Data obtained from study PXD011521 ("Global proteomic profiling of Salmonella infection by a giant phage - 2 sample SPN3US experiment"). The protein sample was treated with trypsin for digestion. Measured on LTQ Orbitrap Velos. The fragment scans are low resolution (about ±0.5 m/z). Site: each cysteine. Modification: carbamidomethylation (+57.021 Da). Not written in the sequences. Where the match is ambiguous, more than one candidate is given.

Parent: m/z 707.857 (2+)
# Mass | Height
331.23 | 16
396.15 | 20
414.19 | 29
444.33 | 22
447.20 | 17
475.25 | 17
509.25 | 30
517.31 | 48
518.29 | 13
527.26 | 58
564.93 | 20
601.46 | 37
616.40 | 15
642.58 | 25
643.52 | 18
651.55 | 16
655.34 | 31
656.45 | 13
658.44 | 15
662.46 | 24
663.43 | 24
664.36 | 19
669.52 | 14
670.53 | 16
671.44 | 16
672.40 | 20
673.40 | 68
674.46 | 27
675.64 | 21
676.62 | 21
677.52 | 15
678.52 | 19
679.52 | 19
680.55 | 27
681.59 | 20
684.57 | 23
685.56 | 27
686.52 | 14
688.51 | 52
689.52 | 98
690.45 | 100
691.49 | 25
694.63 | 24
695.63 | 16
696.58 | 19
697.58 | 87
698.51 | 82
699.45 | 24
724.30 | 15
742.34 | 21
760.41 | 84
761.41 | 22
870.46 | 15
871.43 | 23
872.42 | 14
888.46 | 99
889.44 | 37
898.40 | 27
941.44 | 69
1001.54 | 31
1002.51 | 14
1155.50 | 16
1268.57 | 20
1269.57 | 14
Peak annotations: y3 +AIK 331.23 | y5 +DA 517.31 | y6 +V 616.40 | y7 +G 673.40 | y8 +S 760.41 | y9 +Q 888.46 | y10 +I 1001.54 | y13 2+ +GDQ 651.55 | b4 414.19 | b5 +I 527.26 | b6 +Q 655.34 | b7 +S 742.34 | b9 +GV 898.40 | b12 +DAA 1155.50 | b13 +I 1268.57 | y9-NH3 871.43 | b4-H2O 396.15 | b5-H2O 509.25 | b7-H2O 724.30 | y9-H2O or a9 870.46 | y5 13C 518.29 | b6 13C 656.45 | y7 13C 674.46 | y8 13C 761.41 | y9-NH3 13C 872.42 | y9 13C 889.44 | y10 13C 1002.51 | b13 13C 1269.57
Proposed peptide: [Acetyl]-AGDQIQSGVDAAIK, 25%